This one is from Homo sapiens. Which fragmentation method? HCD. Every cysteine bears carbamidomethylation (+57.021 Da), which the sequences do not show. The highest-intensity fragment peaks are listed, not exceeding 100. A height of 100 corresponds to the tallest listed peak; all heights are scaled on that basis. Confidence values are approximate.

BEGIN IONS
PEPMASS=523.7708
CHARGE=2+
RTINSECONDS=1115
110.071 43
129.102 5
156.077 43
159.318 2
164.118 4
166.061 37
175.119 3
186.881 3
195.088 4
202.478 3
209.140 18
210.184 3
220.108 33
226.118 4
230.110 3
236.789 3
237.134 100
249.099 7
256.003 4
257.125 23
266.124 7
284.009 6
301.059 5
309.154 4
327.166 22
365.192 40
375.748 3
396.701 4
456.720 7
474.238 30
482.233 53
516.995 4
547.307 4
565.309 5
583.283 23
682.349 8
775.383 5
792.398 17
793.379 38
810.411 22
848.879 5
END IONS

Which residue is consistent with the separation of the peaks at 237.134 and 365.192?
The spacing comes out at 128.058. That corresponds to glutamine (Q), residue mass 128.059.

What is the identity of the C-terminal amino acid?
Histidine, i.e. H.

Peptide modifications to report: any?
None to report.

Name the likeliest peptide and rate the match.
VHQVTPQTH
Conf.: 0.99

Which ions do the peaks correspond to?
110.071: H immonium, 156.077: y1, 209.140: a2, 226.118: int PQ, 237.134: b2, 257.125: y2, 266.124: int HQ, 309.154: int TPQ-H2O, 327.166: int TPQ, 365.192: b3, 396.701: y7-H2O++, 474.238: y8++, 482.233: y4, 565.309: b5, 583.283: y5, 682.349: y6, 792.398: y7-H2O, 793.379: y7-NH3, 810.411: y7